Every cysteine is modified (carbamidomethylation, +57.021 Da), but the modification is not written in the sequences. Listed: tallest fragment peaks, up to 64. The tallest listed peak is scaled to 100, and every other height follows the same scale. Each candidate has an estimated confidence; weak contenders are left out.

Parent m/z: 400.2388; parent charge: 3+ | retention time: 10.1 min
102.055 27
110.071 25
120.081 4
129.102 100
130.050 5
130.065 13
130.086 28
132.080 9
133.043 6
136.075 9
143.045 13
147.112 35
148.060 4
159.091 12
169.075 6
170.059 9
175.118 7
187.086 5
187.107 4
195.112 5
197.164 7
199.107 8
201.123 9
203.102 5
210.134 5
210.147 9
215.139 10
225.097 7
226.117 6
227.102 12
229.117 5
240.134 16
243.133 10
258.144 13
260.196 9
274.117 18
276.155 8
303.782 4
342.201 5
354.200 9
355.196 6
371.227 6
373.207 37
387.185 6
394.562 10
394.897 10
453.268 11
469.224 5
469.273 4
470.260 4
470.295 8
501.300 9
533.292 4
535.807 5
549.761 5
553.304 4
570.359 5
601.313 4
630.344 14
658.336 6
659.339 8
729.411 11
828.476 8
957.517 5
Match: KIEVVEKPEK
Assignment confidence: 99%
Mods: none | Formula: C54H95N13O17 | Calculated monoisotopic mass: 1197.6969 Da | Share of listed intensity explained: 54% | Bonds covered: 9 of 9 | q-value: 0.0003 | Protein match: peptidylprolyl isomerase (LOC116294251, A0A6P8HPY9) | Observed mass: 1197.695 Da | Cleavage: one end was not made by the enzyme | Order not shown by the fragments: none
Matched peaks: 129.102 -> y1-H2O; 373.207 -> y3; 147.112 -> y1; 130.086 -> y1-NH3; 102.055 -> imm. E; 630.344 -> y5; 258.144 -> y2-H2O; 729.411 -> y6; 453.268 -> b4-NH3; 394.897 -> parent-NH3 3+ isotope; 394.562 -> parent-NH3 3+; 501.300 -> y4; 354.200 -> b3-NH3; 470.295 -> b4; 276.155 -> y2; 828.476 -> y7; 355.196 -> y3-H2O; 371.227 -> b3; 957.517 -> y8; 342.201 -> internal IEV; 535.807 -> y9 2+; 470.260 -> y8-H2O 2+; 187.107 -> y3 2+

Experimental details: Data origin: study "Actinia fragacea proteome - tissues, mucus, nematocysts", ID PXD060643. Sampled organism(s): Actinia fragacea. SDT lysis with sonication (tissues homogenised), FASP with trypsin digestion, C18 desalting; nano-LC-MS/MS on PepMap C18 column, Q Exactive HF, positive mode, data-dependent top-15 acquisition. Sample conditions: extract: SDT buffer protein extract, trypsin digest. The peptides come from proteins digested with trypsin. The measurements used Q Exactive HF as the mass spectrometer and HCD for fragmentation.